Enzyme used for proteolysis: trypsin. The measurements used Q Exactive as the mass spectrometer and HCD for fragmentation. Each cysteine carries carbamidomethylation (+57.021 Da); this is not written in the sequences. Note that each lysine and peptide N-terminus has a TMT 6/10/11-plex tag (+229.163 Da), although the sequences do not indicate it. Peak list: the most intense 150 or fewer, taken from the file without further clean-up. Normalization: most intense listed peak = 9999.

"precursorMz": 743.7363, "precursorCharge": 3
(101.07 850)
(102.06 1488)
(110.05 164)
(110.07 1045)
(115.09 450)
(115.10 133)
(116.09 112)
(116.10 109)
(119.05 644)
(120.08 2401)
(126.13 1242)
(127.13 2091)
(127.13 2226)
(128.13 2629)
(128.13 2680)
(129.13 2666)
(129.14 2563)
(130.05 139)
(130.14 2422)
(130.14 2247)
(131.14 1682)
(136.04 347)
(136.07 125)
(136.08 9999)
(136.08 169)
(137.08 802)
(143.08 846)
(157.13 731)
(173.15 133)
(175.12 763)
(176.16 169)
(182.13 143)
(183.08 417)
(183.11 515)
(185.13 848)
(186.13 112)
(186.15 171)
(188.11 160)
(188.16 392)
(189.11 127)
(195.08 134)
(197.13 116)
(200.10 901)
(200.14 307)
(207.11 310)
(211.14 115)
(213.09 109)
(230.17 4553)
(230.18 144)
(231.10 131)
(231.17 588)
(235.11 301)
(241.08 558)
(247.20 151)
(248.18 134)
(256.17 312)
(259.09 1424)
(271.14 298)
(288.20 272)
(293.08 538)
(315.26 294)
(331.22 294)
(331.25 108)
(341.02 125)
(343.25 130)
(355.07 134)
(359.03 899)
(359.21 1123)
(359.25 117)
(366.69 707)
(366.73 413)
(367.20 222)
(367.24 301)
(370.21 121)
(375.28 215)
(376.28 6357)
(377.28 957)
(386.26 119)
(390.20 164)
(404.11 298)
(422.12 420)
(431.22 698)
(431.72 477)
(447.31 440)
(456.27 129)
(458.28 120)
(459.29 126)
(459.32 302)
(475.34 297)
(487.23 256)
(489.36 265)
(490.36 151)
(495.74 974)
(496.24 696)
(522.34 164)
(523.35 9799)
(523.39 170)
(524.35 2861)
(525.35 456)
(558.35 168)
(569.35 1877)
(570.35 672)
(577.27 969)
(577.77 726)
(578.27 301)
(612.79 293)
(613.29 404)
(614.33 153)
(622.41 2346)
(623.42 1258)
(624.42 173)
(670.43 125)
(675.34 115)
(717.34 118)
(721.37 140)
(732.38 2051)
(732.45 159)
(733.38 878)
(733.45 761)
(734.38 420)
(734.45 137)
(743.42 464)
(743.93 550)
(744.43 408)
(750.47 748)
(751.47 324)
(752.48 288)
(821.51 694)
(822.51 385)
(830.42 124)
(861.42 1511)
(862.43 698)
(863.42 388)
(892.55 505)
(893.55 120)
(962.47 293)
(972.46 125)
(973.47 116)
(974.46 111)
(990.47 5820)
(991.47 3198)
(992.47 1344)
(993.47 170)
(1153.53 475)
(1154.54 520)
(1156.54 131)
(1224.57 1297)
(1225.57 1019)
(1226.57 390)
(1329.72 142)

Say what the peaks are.
376.28 y1 +K, 523.35 y2 +F, 622.41 y3 +V, 750.47 y4 +Q, 821.51 y5 +A, 892.55 y6 +A, 359.21 b1 +E, 456.27 b2 +P, 569.35 b3 +L, 732.38 b4 +M(diox), 861.42 b5 +E, 990.47 b6 +E, 1153.53 b7 +Y, 1224.57 b8 +A, 359.25 y1-NH3, 733.45 y4-NH3, 972.46 b6-H2O, 331.22 a1, 962.47 a6, 115.09 int AA-CO, 143.08 int AA, 157.13 int AI-CO, 185.13 int AI, 200.10 int AQ, 207.11 int YA-CO, 211.14 int PL, 231.10 int EE-CO, 235.11 int YA, 241.08 int EE-H2O, 256.17 int AIA, 259.09 int EE, 271.14 int AAQ, 293.08 int M(diox)E, 370.21 int AAQV, 404.11 int M(diox)EE-H2O, 422.12 int M(diox)EE, 101.07 Imm-Q, 102.06 Imm-E, 120.08 Imm-F, 136.08 Imm-Y, 230.17 whole tag, 126.13 reporter ion, 127.13 reporter ion, 127.13 reporter ion, 128.13 reporter ion, 128.13 reporter ion, 129.13 reporter ion, 129.14 reporter ion, 130.14 reporter ion, 130.14 reporter ion, 131.14 reporter ion, 116.09 int AA-CO isotope, 137.08 Imm-Y isotope, 186.13 int AI isotope, 231.17 whole tag isotope, 377.28 y1 isotope, 524.35 y2 isotope, 525.35 y2 2nd isotope, 570.35 b3 isotope, 623.42 y3 isotope, 624.42 y3 2nd isotope, 733.38 b4 isotope, 734.38 b4 2nd isotope, 734.45 y4-NH3 isotope, 751.47 y4 isotope, 752.48 y4 2nd isotope, 822.51 y5 isotope, 862.43 b5 isotope, 863.42 b5 2nd isotope, 893.55 y6 isotope, 973.47 b6-H2O isotope, 991.47 b6 isotope, 992.47 b6 2nd isotope, 993.47 b6 3rd isotope, 1154.54 b7 isotope, 1225.57 b8 isotope, 1226.57 b8 2nd isotope

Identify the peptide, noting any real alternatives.
EPLM(diox)EEYAIAAQVFK [good]

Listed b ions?
b1, b2, b3, b4, b5, b6, b7 and b8.

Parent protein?
AMP deaminase 1 (Ampd1, Q3V1D3), residues 657 to 671.

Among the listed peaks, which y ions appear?
y1, y2, y3, y4, y5 and y6.

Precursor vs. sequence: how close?
The calculated m/z equals 743.7341; accordingly, the error equals +3.0 ppm.